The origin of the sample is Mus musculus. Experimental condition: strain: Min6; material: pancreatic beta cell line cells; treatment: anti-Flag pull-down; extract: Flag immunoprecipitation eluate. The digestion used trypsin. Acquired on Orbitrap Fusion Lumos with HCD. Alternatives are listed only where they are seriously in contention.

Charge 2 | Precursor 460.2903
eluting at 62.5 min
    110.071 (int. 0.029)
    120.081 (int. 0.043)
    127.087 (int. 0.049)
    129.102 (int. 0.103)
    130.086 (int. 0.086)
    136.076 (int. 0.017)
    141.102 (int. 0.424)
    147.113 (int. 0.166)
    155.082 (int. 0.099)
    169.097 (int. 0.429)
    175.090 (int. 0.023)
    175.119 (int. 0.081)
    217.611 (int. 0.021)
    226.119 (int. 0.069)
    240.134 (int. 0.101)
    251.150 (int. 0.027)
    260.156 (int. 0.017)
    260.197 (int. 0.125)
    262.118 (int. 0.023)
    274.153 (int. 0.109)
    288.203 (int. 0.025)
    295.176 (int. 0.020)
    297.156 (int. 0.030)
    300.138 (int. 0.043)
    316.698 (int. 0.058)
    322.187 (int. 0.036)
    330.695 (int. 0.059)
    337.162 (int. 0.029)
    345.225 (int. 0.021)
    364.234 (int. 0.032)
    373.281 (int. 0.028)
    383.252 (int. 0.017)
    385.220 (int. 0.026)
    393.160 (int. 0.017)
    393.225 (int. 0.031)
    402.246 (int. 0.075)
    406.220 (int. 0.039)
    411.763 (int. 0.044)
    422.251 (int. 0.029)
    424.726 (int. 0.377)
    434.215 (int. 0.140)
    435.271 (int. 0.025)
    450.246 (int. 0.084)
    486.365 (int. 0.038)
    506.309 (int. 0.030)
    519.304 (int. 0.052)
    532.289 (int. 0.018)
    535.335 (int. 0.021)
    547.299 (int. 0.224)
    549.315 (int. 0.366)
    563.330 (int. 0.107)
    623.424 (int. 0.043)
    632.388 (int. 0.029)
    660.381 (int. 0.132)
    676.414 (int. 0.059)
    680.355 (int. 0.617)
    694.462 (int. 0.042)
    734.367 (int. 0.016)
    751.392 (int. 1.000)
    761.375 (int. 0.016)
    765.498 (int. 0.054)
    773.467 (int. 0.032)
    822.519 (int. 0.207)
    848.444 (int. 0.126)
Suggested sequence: PGAAHLIIK, 0.99
Modified residues: none; Molecular formula: C43H74N12O10; Monoisotopic mass: 918.5651 Da; Explained intensity: 34%; Cleavages seen: 8 of 8; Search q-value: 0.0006; Protein: Biogenesis of lysosome-related organelles complex 1 subunit 5 (Bloc1s5, Q8R015); Protein positions: 27-35; Precursor neutral mass: 918.566 Da; Cleavage: one end was not made by the enzyme; Order not shown by the fragments: none
Marked peaks:
y(1) +K: 147.113
y(2) +I: 260.197
y(3) +I: 373.281
y(4) +L: 486.365
y(5) +H: 623.424
y(6) +A: 694.462
y(7) +A: 765.498
y(7)^2: 383.252
y(8) +G: 822.519
y(8)^2: 411.763
b(2) +PG: 155.082
b(3) +A: 226.119
b(4) +A: 297.156
b(5) +H: 434.215
b(5)^2: 217.611
b(6) +L: 547.299
b(6)^2: 274.153
b(7) +I: 660.381
b(7)^2: 330.695
b(8) +I: 773.467
y(1)-H2O: 129.102
y(1)-NH3: 130.086
a(2): 127.087
a(5): 406.220
a(6): 519.304
a(7): 632.388
int AHL: 322.187
int GAAH: 337.162
int HLI: 364.234
int AAHL: 393.225
int AHLI: 435.271
imm(H): 110.071